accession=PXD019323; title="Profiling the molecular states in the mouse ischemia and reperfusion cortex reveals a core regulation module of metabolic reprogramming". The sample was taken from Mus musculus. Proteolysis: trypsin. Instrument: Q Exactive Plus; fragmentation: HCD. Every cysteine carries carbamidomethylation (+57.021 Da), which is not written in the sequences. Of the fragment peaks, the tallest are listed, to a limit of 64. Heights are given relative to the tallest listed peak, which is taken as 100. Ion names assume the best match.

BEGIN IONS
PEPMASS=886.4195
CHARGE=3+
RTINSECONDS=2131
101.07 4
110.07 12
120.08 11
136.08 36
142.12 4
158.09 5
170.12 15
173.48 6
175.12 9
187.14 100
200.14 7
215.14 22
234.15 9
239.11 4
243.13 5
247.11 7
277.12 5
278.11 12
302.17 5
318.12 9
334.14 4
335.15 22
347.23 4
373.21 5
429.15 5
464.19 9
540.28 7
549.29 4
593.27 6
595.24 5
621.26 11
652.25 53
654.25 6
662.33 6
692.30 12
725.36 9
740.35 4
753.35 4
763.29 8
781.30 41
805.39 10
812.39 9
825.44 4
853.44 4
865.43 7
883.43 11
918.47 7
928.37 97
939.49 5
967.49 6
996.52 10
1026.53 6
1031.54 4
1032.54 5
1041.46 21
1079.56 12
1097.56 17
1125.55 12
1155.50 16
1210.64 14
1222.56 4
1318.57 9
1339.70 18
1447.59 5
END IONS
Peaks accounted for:
y(1) +R 175.12
y(2) +C 335.15
y(3) +E 464.19
y(4) +M 595.24
y(5) +G 652.25
y(6) +E 781.30
y(7) +F 928.37
y(8) +I 1041.46
y(9) +N 1155.50
y(10) +Y 1318.57
y(11) +E 1447.59
b(2) +TI 215.14
b(3) +S 302.17
b(4) +A 373.21
b(7) +K[hydroxyisobutyryl]TH 825.44
b(8) +N 939.49
b(9) +S 1026.53
b(10) +A 1097.56
b(10)^2 549.29
b(11) +L 1210.64
b(12) +E 1339.70
b(15)^2 +YNI 865.43
y(1)-17 158.09
y(2)-17 318.12
y(6)-18 763.29
b(10)-18 1079.56
b(10)-18^2 540.28
a(2) 187.14
int. TH 239.11
int. LE 243.13
int. FE 277.12
int. YN 278.11
int. FEG 334.14
immonium H 110.07
immonium F 120.08
immonium Y 136.08
Leading candidate: TISAK[hydroxyisobutyryl]THNSALEYNIFEGMECR
Reliability: 0.90
Competing matches: none found
Modified residues: hydroxyisobutyrylation on K5
Elemental formula: C113H177N31O39S2
Theoretical neutral mass: 2656.2261 Da
Mass error: +4.0 ppm
Backbone bonds with an ion: 18 of 21
Protein's organism: Mus musculus